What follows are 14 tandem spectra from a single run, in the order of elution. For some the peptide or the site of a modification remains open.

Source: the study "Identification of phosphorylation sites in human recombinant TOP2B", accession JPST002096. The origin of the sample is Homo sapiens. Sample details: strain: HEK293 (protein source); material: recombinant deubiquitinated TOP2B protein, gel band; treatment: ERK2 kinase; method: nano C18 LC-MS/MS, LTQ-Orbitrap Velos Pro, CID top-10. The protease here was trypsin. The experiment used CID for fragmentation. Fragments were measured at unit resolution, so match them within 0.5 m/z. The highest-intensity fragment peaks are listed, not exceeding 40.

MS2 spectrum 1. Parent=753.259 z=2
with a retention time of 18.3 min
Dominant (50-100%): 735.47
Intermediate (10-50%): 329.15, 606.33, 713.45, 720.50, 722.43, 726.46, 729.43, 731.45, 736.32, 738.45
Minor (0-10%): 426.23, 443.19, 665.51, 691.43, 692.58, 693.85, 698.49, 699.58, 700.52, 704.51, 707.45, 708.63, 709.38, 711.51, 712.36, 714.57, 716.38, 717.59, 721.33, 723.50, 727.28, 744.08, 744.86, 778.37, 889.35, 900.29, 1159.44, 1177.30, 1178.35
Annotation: 329.15 y3 +PGR | 443.19 y4 +N | 606.33 y5 +Y | 721.33 y6 +D | 778.37 y7 +G | 900.29 b9 | 1177.30 b11 +YN | 426.23 y4-NH3 | 889.35 y8-H2O | 1159.44 b11-H2O | 744.08 precursor-H2O^2 | 1178.35 b11+i
Peptide matches:
1) ASGSENEGDYNPGR, carrying an iron(III) ion in place of three protons (+52.911 Da) at an undetermined site (40%)

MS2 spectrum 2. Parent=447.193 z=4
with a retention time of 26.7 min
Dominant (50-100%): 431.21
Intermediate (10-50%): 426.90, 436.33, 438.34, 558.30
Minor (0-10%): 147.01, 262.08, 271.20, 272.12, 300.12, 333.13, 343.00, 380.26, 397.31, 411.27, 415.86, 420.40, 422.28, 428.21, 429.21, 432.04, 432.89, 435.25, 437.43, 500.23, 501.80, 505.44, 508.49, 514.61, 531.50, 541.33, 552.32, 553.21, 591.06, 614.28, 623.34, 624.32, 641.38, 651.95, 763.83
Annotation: 147.01 y1 +K | 271.20 y5^2 | 558.30 y14^3 | 501.80 b8^2 | 623.34 b10^2 +QD
Peptide matches:
1) IMIM[Oxidation]TDQDQDGSHIK with a calcium ion in place of two protons (+37.947 Da); the site is not settled (50%)
2) IM[Oxidation]IMTDQDQDGSHIK plus a calcium ion in place of two protons (+37.947 Da), site not determined (40%)

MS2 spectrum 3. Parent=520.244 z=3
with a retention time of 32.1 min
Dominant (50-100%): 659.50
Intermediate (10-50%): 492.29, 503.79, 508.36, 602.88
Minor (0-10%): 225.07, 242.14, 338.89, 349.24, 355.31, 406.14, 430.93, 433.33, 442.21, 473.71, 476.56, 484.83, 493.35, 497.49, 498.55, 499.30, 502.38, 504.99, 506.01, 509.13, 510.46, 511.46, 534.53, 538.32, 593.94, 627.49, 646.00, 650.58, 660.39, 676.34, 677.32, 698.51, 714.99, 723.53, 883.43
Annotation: 492.29 y4 | 676.34 y6 +PS | 338.89 y6^2 | 602.88 y10^2 | 659.50 y11^2 +L | 723.53 y12^2 +Q | 242.14 b2 +LQ | 355.31 b3 +L | 883.43 b7 | 442.21 b7^2 | 225.07 b2-NH3 | 493.35 y4+i | 677.32 y6+i
Peptide matches:
1) LQLEETM[Oxidation]PSPYGR plus a sodium ion in place of a proton (+21.982 Da), site not determined (90%)

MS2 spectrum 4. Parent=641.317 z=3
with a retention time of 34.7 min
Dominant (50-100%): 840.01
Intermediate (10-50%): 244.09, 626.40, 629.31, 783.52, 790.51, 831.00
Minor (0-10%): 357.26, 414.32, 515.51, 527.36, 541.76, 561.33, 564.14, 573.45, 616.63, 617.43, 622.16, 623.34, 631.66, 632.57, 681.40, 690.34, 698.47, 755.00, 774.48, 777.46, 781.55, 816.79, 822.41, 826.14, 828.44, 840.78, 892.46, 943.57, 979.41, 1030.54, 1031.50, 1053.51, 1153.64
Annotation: 244.09 y2 +PK | 357.26 y3 +I | 414.32 y4 +G | 561.33 y5 +F | 690.34 y6 +E | 777.46 y7 +S | 892.46 y8 +D | 979.41 y9 +S | 698.47 y13^2 | 527.36 b5 | 626.40 b6 +V | 828.44 b8 +N[Deamidated]S | 943.57 b9 +D | 1030.54 b10 +S | 573.45 b11^2 +D | 681.40 b13^2 +SE | 755.00 b14^2 +F | 783.52 b15^2 +G | 840.01 b16^2 +I | 774.48 b15-H2O^2 | 831.00 b16-H2O^2 | 1031.50 b10+i
Peptide matches:
1) KVVEAVN[Deamidated]SDSDSEFGIPK (95%)

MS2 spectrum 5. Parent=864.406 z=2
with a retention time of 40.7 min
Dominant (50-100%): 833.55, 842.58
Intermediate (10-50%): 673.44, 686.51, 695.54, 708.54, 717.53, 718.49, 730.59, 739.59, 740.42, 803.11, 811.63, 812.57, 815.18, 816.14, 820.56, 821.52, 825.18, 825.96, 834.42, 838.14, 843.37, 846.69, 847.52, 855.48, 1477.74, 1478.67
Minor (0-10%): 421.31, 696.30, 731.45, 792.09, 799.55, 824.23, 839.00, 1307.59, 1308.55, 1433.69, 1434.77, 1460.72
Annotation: -
Peptide matches: unknown

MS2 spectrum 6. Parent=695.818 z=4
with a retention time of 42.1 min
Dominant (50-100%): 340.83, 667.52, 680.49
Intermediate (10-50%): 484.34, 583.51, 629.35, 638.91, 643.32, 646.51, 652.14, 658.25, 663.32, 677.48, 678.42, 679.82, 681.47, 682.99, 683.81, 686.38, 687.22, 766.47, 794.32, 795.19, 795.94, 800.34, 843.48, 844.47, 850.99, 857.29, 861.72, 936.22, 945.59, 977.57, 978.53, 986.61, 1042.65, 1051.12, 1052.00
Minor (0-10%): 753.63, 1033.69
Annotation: 484.34 y4 | 583.51 y5 +V | 680.49 y6 +P | 340.83 y6^2 | 753.63 y13^2 | 861.72 y15^2 +SE | 646.51 y17^3 +SK | 1033.69 y18^2 +E | 795.19 y21^3 +SDD | 857.29 y22^3 +W | 844.47 b7 | 795.94 b14^2 | 936.22 b16^2 +E[Cation:Na]E | 986.61 b17^2 +T | 1051.12 b18^2 +E | 977.57 b17-H2O^2 | 681.47 y6+i
Peptide matches:
1) NPWSDDESKSESDLEETEPVVIPR, carrying a sodium ion in place of a proton (+21.982 Da) at an undetermined site (90%)

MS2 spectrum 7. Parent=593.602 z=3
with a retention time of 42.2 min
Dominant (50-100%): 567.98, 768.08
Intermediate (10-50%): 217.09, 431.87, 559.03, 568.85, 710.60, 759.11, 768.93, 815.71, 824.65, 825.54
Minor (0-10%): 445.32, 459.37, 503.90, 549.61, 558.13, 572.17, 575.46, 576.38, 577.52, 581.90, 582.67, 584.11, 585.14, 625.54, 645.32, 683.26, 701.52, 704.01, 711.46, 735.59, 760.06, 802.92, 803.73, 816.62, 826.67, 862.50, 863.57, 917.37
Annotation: 862.50 y7 | 431.87 y7^2 | 625.54 y10^2 +D[Cation:Ca]PH | 710.60 y12^2 +GL | 768.08 y13^2 +D | 824.65 y14^2 +L | 683.26 b6 | 917.37 b8 +PH | 459.37 b8^2 | 735.59 b13^2 | 759.11 y13-H2O^2 | 217.09 a2 | 815.71 y14-H2O^2 or y14-NH3^2 | 863.57 y7+i
Peptide matches:
1) MLDGLDPHPMLPNYK with a calcium ion in place of two protons (+37.947 Da); the site is not settled (90%)

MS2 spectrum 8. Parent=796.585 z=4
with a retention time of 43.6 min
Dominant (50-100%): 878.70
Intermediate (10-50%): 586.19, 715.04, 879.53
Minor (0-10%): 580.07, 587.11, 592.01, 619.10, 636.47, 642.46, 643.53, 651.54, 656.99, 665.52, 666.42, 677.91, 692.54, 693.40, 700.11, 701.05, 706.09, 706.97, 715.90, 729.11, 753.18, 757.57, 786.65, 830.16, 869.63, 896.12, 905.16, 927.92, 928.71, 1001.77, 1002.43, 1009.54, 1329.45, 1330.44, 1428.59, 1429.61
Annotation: 636.47 y6 | 729.11 y13^2 | 830.16 y15^2 +SD | 878.70 y16^2 +P | 927.92 y17^2 +V | 1001.77 y18^2 +F | 1329.45 b12 | 1428.59 b13 +V | 715.04 b13^2 | 586.19 y16^3 or y10^2 | 1429.61 b13+i
Peptide matches:
1) ASPITNDGEDEFVPSDGLDKDEYTFSPGK, carrying an iron(III) ion in place of three protons (+52.911 Da) at an undetermined site (40%)

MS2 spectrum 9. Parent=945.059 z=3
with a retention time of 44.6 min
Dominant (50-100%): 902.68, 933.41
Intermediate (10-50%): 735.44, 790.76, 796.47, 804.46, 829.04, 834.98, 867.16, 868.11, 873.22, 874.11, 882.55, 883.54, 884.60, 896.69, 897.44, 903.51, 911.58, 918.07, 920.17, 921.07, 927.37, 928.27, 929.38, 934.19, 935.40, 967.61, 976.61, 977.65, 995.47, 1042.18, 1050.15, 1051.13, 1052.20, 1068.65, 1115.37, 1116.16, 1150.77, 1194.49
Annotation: 735.44 y7 | 882.55 y8 +F | 1068.65 y10 +SV | 920.17 y17^2 | 977.65 y18^2 +D | 1051.13 y19^2 +F | 1115.37 y20^2 +K | 1150.77 y21^2 +A | 995.47 b9 | 804.46 b14^2 | 976.61 b18^2 | 1050.15 b19^2 +F
Peptide matches:
1) SEDDSAKFDSNEEDSASVFSPSFGLK and a calcium ion in place of two protons (+37.947 Da), position not fixed by the fragments (40%)

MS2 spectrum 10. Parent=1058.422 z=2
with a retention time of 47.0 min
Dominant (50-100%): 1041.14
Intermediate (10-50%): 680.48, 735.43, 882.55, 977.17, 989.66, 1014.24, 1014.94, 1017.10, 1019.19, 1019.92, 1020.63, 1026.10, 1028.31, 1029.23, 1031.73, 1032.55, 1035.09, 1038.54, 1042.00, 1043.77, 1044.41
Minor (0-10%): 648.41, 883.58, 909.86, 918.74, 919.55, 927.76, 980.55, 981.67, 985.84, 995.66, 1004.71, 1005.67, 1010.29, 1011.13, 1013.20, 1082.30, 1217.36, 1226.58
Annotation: -
Peptide matches: unassigned

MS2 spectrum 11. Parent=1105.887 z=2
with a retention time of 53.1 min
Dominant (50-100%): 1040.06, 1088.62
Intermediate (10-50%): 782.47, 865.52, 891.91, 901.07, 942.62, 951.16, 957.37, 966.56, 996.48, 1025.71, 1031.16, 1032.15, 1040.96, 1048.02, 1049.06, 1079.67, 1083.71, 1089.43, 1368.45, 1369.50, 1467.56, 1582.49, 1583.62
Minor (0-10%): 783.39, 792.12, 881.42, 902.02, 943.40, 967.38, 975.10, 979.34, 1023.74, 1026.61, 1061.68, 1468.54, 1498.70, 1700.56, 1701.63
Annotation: 996.48 y8 | 1369.50 y11 +EED | 1700.56 y14 +SDE | 1368.45 b11 | 1467.56 b12 +V | 1582.49 b13 +D | 979.34 y8-NH3 | 1468.54 b12+i | 1583.62 b13+i | 1701.63 y14+i
Peptide matches:
1) YFAESDEEEDDVDFAMFN with a calcium ion in place of two protons (+37.947 Da) (unlocalised) (40%)

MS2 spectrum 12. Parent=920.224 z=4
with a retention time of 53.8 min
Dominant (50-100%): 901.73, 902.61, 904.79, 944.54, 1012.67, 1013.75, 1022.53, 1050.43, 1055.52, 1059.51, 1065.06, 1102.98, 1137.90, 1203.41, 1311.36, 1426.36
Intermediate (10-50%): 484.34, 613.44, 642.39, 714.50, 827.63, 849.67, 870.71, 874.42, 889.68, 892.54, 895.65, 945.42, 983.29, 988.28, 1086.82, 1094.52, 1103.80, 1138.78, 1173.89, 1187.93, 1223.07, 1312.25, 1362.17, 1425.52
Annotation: 484.34 y4 | 613.44 y5 +E | 714.50 y6 +T | 827.63 y7 +I | 1055.52 y9 +VE | 944.54 y16^2 | 1094.52 y19^2 +GEI | 1137.90 y20^2 +S | 1223.07 y22^2 +AV | 642.39 b6 | 1203.41 b22^2 | 1311.36 b24^2 +N[Deamidated]T | 1425.52 y25^2 or b26^2
Peptide matches:
1) GTIQELGQNQYAVSGEIFVVDRN[Deamidated]TVEITELPVR isolated at M+2 (45%)

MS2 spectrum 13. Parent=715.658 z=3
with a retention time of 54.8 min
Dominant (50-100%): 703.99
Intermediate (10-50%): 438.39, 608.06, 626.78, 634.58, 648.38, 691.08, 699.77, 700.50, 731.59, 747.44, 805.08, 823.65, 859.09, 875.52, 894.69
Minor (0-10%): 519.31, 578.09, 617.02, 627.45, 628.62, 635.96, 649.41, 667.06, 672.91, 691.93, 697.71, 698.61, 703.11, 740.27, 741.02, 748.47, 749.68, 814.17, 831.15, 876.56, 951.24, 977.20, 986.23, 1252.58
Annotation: 519.31 y4 | 648.38 y5 +E | 747.44 y6 +V | 700.50 y11^2 | 823.65 y13^2 +FV | 859.09 y14^2 +A | 894.69 y15^2 +A | 951.24 y16^2 +L | 634.58 y16^3 | 672.91 y17^3 +D | 699.77 b12^2 | 814.17 b14^2 +VE | 986.23 b17^2 +SQE | 691.08 b12-H2O^2 | 805.08 b14-H2O^2 | 977.20 b17-H2O^2 | 438.39 y7^2 or b8^2 | 626.78 b11-H2O^2 or y10-H2O^2 | 635.96 y10^2 or b11^2 | 875.52 y7 or b8 | 649.41 y5+i | 748.47 y6+i
Peptide matches:
1) EDLAAFVEELDKVESQER with a calcium ion in place of two protons (+37.947 Da) (unlocalised) (90%)

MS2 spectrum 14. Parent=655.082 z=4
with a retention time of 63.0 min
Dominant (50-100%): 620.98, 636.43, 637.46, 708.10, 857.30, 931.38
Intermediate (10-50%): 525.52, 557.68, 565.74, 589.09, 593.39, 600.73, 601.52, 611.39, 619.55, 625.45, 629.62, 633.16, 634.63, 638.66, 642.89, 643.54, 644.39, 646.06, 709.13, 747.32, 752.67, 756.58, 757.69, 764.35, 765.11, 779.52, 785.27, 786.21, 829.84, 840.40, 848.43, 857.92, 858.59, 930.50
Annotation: 708.10 y12^2 | 857.30 y15^2 +GQ[Deamidated]L | 931.38 y16^2 +F | 643.54 b6 | 756.58 b7 +I | 625.45 b6-H2O | 752.67 b14^2 or y20^3 | 757.69 b7+i
Peptide matches:
1) VYVPALIFGQ[Deamidated]LLTSSNYDDDEKK isolated at M+1 (50%)
2) VYVPALIFGQLLTSSN[Deamidated]YDDDEKK isolated at M+1 (35%)